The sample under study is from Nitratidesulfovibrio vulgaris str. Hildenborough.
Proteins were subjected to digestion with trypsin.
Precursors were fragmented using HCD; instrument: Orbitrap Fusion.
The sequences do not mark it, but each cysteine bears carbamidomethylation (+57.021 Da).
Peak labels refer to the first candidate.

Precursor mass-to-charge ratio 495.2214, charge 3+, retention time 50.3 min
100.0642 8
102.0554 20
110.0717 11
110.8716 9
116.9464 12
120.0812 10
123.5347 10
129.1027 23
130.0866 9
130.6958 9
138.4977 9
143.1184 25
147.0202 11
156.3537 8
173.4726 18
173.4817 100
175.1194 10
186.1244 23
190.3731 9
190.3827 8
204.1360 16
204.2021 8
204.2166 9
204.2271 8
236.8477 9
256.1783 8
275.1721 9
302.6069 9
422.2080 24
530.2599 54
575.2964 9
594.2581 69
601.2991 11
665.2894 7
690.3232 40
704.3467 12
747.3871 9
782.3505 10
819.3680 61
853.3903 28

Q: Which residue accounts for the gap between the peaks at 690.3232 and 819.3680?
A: That is a gap of 129.0448, so it matches glutamate (E) (residue mass 129.0426).

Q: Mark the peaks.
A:
| m/z | ion |
|---|---|
| 594.2581 | y_6 |
| 819.3680 | b_7 |
| 530.2599 | y_6-CH4SO |
| 690.3232 | b_6 |
| 422.2080 | y_4 |
| 129.1027 | y_1-H2O |
| 186.1244 | y_2-H2O |
| 102.0554 | Imm-E |
| 204.1360 | y_2 |
| 601.2991 | y_7-CH4SO |
| 120.0812 | Imm-F |
| 575.2964 | b_5 |
| 130.0866 | y_1-NH3 |
| 275.1721 | y_3 |
| 665.2894 | y_7 |

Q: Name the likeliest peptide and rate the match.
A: DGVRFDEAGDM[+15.9949]AGK 99%

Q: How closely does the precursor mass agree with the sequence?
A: The computed m/z is 495.2209; the error is therefore +1.0 ppm.

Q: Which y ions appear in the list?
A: y2, y3, y4, y6 and y7.

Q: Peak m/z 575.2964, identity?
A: It is b_5 at m/z 575.2964: the first 5 residues (DGVRF), charge 1+.

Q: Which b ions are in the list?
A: b5, b6 and b7.